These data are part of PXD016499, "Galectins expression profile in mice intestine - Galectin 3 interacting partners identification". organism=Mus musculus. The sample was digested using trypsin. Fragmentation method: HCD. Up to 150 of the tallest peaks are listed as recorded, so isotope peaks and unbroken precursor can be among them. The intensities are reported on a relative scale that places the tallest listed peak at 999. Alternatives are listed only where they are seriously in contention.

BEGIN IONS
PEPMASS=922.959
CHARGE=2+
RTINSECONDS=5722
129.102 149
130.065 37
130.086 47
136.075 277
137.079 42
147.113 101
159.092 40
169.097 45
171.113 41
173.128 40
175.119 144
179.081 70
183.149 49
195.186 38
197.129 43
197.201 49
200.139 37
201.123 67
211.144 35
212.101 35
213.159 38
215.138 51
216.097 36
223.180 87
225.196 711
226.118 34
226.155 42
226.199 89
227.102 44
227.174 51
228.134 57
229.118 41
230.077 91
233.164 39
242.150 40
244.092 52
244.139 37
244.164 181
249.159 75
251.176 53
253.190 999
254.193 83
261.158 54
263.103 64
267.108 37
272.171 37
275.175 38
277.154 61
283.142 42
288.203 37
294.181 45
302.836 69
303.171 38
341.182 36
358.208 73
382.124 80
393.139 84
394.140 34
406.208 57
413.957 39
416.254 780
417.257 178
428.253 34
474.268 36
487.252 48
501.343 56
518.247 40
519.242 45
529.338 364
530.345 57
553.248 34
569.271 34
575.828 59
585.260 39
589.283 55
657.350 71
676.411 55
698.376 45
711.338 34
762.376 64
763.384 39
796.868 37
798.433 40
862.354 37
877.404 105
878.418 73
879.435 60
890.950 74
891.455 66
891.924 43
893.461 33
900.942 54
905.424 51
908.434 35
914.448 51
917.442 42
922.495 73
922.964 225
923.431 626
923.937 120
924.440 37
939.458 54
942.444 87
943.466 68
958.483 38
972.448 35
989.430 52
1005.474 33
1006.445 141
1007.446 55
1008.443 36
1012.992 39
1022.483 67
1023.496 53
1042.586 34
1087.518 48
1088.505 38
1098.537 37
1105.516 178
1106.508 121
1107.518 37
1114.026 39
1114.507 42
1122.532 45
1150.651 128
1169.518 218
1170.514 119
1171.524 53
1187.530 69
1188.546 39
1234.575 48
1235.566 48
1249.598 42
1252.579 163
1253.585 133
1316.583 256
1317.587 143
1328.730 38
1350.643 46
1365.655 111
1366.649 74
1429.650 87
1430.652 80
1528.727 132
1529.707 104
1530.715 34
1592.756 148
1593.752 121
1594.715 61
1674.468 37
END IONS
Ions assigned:
y1 +K: 147.113
y2 +P: 244.164
y3 +N: 358.208
y4 +E: 487.252
y6 +M[+15.9949]K: 762.376
y7 +D: 877.404
y8 +E: 1006.445
y9 +Y: 1169.518
y9^2: 585.260
y10 +F: 1316.583
y11 +L: 1429.650
y12 +Y: 1592.756
y12^2: 796.868
b2 +[+26.0157]-IL: 253.190
b3 +Y: 416.254
b4 +L: 529.338
b5 +F: 676.411
y1-H2O: 129.102
y1-NH3: 130.086
y2-H2O: 226.155
y3-NH3: 341.182
y8-NH3: 989.430
y9-CH4SO: 1105.516
y10-CH4SO: 1252.579
y12-CH4SO: 1528.727
a2: 225.196
a4: 501.343
p-NH3^2: 914.448
p^2: 922.964
int NP: 212.101
int EN-CO: 216.097
int LF-CO: 233.164
int EN: 244.092
int LY-CO: 249.159
int LF: 261.158
int LY: 277.154
imm(Y): 136.075
imm(Y) M+1: 137.079
a2 M+1: 226.199
b2 M+1: 254.193
b3 M+1: 417.257
b4 M+1: 530.345
y6 M+1: 763.384
y8 M+1: 1007.446
y8 M+2: 1008.443
y9 M+1: 1170.514
y9 M+2: 1171.524
y10-CH4SO M+1: 1253.585
y10 M+1: 1317.587
y11 M+1: 1430.652
y12 M+1: 1593.752
Putative IDs:
#1 [+26.0157]-ILYLFYEDM[+15.9949]KENPK, 0.90
Monoisotopic mass: 1843.9066 Da; Protein match: Sulfotransferase 1 family member D1 (Sult1d1, Q3UZZ6); Residues: 188-201; Observed mass: 1843.903 Da; Residues whose order the peaks leave open: I1-L2, M9-K10